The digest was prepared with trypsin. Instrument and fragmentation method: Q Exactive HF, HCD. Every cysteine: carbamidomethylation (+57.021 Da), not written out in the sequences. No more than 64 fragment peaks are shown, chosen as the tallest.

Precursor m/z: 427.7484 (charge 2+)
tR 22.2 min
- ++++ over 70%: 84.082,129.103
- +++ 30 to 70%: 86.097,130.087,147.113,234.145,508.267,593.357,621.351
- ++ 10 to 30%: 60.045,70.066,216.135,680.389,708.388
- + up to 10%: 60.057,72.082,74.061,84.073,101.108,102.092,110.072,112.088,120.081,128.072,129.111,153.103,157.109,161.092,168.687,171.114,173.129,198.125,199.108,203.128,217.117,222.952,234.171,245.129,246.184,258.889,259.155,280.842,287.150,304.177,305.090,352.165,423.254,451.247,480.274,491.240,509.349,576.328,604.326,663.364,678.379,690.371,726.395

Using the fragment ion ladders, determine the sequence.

For precursor m/z 427.7484 and charge 2+: neutral mass 853.482 Da.

b ions read from the N-terminal end; the starting point is a proton (1.007):
b2 304.177: +303.170 = a gap (could be F + R, in either order)
b3 451.247: +147.070 = F
b4 508.267: +57.020 = G
b5 621.351: +113.084 = L/I
b6 708.388: +87.037 = S
Subtracting water and the last b ion from MH+: 128.09 = K

Together the steps give [303.170 Da]FGLSK, with each open stretch written as its mass. Leu and Ile weigh the same, so both are written L.

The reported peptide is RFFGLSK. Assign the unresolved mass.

- RF: calculated 303.170, observed 303.170
Peptide mass: 853.481 Da (calculated).

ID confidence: 98%
Fragment assignments: 147.11 [y1+], 234.15 [y2+], 304.18 [b2+], 451.25 [b3+], 508.27 [b4+], 621.35 [b5+], 708.39 [b6+], 129.10 [y1-H2O+], 130.09 [y1-NH3+], 216.14 [y2-H2O+], 217.12 [y2-NH3+], 287.15 [b2-NH3+], 491.24 [b4-NH3+], 604.33 [b5-NH3+], 690.37 [b6-H2O+], 129.11 [a1+], 423.25 [a3+], 480.27 [a4+], 593.36 [a5+], 680.39 [a6+], 171.11 [int(GL)], 352.17 [int(FFG)], 60.05 [imm(S)], 84.08 [imm(K-NH3)], 86.10 [imm(L/I)], 101.11 [imm(K)], 112.09 [imm(R-NH3)], 120.08 [imm(F)]